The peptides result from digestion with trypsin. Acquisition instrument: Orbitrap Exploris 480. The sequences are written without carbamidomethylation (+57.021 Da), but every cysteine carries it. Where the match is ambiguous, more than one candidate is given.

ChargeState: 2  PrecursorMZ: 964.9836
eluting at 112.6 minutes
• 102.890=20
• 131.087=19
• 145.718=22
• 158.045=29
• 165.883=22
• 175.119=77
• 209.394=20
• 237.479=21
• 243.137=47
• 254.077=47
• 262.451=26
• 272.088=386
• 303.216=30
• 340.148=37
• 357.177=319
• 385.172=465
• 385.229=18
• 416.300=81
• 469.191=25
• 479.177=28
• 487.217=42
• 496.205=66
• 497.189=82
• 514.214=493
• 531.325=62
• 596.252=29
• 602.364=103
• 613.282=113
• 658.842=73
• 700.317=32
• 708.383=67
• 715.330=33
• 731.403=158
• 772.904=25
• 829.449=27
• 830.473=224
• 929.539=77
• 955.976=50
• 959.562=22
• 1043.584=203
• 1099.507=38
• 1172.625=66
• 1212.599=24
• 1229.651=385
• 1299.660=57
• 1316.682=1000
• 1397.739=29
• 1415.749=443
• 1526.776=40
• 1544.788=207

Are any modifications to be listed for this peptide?
Yes, it bears formylation on the N-terminus.

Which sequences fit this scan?
- (fo)-ENLEVSGENVVEADLKR (confidence 90%)

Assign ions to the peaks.
175.119 [y1] | 303.216 [y2] | 416.300 [y3] | 531.325 [y4] | 602.364 [y5] | 731.403 [y6] | 830.473 [y7] | 929.539 [y8] | 1043.584 [y9] | 1172.625 [y10] | 1229.651 [y11] | 1316.682 [y12] | 658.842 [y12^2] | 1415.749 [y13] | 708.383 [y13^2] | 1544.788 [y14] | 772.904 [y14^2] | 829.449 [y15^2] | 158.045 [b1] | 272.088 [b2] | 385.172 [b3] | 514.214 [b4] | 613.282 [b5] | 700.317 [b6] | 1099.507 [b10] | 1299.660 [y12-NH3] | 1397.739 [y13-H2O] | 1526.776 [y14-H2O] | 254.077 [b2-H2O] | 496.205 [b4-H2O] | 497.189 [b4-NH3] | 596.252 [b5-NH3] | 357.177 [a3] | 955.976 [p-H2O^2]